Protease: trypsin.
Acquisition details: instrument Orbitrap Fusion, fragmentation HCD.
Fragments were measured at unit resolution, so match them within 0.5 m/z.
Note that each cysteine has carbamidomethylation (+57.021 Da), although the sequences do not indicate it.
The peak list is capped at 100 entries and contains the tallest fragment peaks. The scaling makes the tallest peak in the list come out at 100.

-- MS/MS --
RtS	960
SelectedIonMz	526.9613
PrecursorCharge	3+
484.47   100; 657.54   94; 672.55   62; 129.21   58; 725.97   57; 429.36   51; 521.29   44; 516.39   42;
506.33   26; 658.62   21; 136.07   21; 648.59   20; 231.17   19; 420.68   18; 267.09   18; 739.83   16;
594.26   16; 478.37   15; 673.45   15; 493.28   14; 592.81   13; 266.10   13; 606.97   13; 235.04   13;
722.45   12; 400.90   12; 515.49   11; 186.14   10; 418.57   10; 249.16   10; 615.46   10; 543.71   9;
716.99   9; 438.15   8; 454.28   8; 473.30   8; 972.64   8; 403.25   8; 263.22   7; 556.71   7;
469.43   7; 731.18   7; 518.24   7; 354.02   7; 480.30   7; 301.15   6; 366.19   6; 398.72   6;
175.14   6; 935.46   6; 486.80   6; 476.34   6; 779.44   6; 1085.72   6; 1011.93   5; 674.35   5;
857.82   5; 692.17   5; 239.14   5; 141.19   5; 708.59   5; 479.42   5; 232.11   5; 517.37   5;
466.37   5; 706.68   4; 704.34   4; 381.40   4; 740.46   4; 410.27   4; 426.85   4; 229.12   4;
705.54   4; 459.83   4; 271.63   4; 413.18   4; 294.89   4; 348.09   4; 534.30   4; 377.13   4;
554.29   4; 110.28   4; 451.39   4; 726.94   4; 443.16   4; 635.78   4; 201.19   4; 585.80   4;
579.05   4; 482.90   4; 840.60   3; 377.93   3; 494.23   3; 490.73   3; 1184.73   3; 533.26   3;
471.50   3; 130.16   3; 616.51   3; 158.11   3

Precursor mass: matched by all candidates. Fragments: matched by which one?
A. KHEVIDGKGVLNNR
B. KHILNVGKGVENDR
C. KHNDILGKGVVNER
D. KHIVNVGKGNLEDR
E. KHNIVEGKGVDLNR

A fits best.

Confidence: high
Assigned peaks: y1 175.14, b2-NH3 249.16, b2 266.10, y7^2 400.90, y3 403.25, y8^2 429.36, b8^2 454.28, b4-H2O 476.34, b9^2 482.90, y13^3 484.47, y9^2 486.80, y4 516.39, y4 13C 517.37, precursor-H2O^3 521.29, y10^2 543.71, y11^2 592.81, y5 615.46, y5 13C 616.51, y12-H2O^2 648.59, y12^2 657.54, y6 672.55, y6 13C 673.45, y13-H2O^2 716.99, b6 722.45, y13^2 725.97, b7 779.44, y9 972.64, y10 1085.72, y11 1184.73